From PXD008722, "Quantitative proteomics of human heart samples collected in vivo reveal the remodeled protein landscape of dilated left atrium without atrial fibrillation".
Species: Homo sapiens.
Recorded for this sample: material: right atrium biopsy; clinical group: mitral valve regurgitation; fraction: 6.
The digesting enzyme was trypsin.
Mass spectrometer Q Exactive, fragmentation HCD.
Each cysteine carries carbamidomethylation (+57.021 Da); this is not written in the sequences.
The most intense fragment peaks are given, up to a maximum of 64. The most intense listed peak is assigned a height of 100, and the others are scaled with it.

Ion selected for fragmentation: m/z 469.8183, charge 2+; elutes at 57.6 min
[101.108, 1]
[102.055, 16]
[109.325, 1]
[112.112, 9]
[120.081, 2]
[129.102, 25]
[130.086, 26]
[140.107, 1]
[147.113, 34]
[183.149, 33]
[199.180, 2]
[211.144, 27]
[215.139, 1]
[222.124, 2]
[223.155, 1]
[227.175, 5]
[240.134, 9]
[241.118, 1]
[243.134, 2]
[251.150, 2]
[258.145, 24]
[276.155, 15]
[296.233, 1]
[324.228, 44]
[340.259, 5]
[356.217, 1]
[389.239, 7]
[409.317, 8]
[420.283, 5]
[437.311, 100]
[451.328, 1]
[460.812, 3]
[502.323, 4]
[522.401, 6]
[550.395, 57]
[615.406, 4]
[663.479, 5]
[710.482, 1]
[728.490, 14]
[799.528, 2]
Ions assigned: 147.113 -> y1 +K; 276.155 -> y2 +E; 389.239 -> y3 +I; 502.323 -> y4 +L; 615.406 -> y5 +L; 227.175 -> b2 +LL; 324.228 -> b3 +P; 437.311 -> b4 +L; 550.395 -> b5 +L; 663.479 -> b6 +I; 129.102 -> y1-H2O; 130.086 -> y1-NH3; 258.145 -> y2-H2O; 199.180 -> a2; 296.233 -> a3; 409.317 -> a4; 522.401 -> a5; 460.812 -> prec-H2O²⁺; 183.149 -> internal LP-CO; 211.144 -> internal LP; 215.139 -> internal IE-CO; 243.134 -> internal IE; 340.259 -> internal LLI; 356.217 -> internal LIE; 101.108 -> K immonium; 102.055 -> E immonium
Putative peptide: LLPLLIEK [99%]
Mass error: +0.9 ppm; Intensity explained: 90%; Cleavages seen: 6 of 7; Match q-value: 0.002; Source protein: MMS19 nucleotide excision repair protein homolog (MMS19, Q96T76); Position in protein: 259-266; Neutral mass: 937.622 Da; Cleavage: one end was not made by the enzyme; Order not fixed by the main ion series: none